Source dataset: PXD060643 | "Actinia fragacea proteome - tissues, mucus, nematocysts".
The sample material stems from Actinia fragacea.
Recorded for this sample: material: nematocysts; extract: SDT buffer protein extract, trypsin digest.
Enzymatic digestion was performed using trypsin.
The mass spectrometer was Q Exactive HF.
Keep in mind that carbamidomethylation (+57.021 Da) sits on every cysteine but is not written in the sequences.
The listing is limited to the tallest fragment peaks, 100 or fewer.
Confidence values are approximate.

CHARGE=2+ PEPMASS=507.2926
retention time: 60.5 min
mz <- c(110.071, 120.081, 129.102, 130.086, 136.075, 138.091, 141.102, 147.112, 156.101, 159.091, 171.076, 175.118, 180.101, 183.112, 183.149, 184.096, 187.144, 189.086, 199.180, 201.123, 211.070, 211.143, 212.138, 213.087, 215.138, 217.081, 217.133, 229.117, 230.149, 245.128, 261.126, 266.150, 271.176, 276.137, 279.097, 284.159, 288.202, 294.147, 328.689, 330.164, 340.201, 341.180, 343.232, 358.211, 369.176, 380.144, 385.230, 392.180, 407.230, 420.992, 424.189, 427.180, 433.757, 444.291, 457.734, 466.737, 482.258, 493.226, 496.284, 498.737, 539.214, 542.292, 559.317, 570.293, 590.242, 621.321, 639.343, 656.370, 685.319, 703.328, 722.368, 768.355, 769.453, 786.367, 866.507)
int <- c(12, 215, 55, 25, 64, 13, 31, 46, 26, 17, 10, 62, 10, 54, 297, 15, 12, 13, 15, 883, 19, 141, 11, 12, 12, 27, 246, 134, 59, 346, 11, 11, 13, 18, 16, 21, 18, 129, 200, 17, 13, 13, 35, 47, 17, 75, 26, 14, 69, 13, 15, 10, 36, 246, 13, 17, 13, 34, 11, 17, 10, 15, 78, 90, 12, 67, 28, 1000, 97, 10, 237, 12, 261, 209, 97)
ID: FPLPDGVLR
Confidence in the match: 99%
Calculated mass: 1012.5706 Da | Mass error: +0.1 ppm | Intensity explained: 56% | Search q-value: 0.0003
Fragment ions:
- 120.081: immonium F
- 175.118: y1
- 183.149: PL-CO internal
- 211.143: PL internal
- 213.087: PD internal
- 217.133: a2
- 245.128: b2
- 271.176: y2-NH3
- 288.202: y2
- 328.689: y6 2+
- 340.201: b3-H2O
- 358.211: b3
- 369.176: PDGV internal
- 385.230: y7 2+
- 433.757: y8 2+
- 444.291: y4
- 482.258: PDGVL internal
- 542.292: y5-NH3
- 559.317: y5
- 570.293: b5
- 639.343: y6-NH3
- 656.370: y6
- 769.453: y7
- 866.507: y8